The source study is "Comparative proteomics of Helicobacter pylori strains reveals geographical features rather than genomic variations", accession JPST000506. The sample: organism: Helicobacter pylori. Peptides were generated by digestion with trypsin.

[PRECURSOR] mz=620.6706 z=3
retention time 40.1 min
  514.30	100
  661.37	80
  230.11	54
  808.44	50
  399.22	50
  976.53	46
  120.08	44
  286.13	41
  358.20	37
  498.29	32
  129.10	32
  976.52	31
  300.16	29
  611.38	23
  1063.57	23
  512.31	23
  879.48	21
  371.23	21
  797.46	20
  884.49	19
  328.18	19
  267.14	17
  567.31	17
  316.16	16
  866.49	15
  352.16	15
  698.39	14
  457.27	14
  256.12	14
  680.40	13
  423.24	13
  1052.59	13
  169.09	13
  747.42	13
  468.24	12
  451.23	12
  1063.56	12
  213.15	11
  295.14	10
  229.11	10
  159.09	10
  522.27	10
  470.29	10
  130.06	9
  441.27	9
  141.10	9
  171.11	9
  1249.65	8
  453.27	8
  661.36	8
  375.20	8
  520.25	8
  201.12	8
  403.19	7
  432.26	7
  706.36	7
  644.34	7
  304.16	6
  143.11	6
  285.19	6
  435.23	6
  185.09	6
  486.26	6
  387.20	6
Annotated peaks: 358.20 = y3 | 457.27 = y4 | 514.30 = y5 | 661.37 = y6 | 808.44 = y7 | 879.48 = y8 | 976.52 = y9 | 1063.56 = y10 | 1249.65 = y11 | 286.13 = b3 | 399.22 = b4 | 498.29 = b5 | 611.38 = b6 | 797.46 = b7 | 884.49 = b8 | 1052.59 = b10 | 644.34 = y6-17 | 866.49 = b8-18 | 470.29 = a5 | 300.16 = int ADL | 352.16 = int FFG | 403.19 = int SPAF | 432.26 = int FGVK | 441.27 = int DLVL | 451.23 = int FFGV | 520.25 = int PAFFG
Leading candidate: VADLVLWSPAFFGVKPN (very strong)
Monoisotopic mass: 1858.9982 Da; Matched intensity: 54%; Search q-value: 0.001; Protein match: Urease subunit beta (ureB, P69996); Position in protein: 431-447; Peptide ends: one end was not made by the enzyme